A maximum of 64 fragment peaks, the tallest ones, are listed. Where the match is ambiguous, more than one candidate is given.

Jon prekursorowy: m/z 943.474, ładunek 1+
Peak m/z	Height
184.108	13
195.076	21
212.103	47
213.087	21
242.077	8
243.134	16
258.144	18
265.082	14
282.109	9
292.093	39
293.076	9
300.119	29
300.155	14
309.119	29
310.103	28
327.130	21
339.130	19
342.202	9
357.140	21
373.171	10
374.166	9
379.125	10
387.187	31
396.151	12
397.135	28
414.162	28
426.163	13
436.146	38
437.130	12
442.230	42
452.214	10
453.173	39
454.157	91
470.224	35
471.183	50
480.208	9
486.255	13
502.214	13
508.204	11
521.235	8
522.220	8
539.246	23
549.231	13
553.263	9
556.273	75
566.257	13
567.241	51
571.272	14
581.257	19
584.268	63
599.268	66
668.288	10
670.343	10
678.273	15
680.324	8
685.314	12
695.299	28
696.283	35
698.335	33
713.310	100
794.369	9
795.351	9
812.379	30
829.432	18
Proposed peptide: NPDSGLEVL, probability 0.99
Modifications: none; Molecular formula: C40H66N10O16; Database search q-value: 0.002; From protein: ATP-dependent RNA helicase DHX33 (DHX33, Q9H6R0); Taxon: Homo sapiens; Precursor neutral mass: 942.467 Da; Order taken from the database: none
Assigned peaks:
  184.108 a2
  212.103 b2
  213.087 int. PD
  243.134 int. LE
  258.144 int. SGL
  282.109 int. PDS-H2O
  300.119 int. PDS
  300.155 int. GLE
  327.130 b3
  342.202 y3-H2O
  357.140 int. PDSG
  373.171 int. DSGL
  387.187 int. SGLE
  396.151 b4-H2O
  397.135 b4-NH3
  414.162 b4
  453.173 b5-H2O
  454.157 b5-NH3
  470.224 int. PDSGL
  471.183 b5
  556.273 a6
  566.257 b6-H2O
  567.241 b6-NH3
  584.268 b6
  599.268 int. PDSGLE
  685.314 a7
  695.299 b7-H2O
  696.283 b7-NH3
  713.310 b7
  794.369 b8-H2O
  795.351 b8-NH3
  812.379 b8
  829.432 y8

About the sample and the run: The sample was taken from Homo sapiens. Recorded for this sample: extract: HLA-I bound peptides (immunoprecipitation). Protease treatment was omitted before the peptides were measured. Fragment spectra were generated by HCD and measured on Orbitrap Fusion Lumos.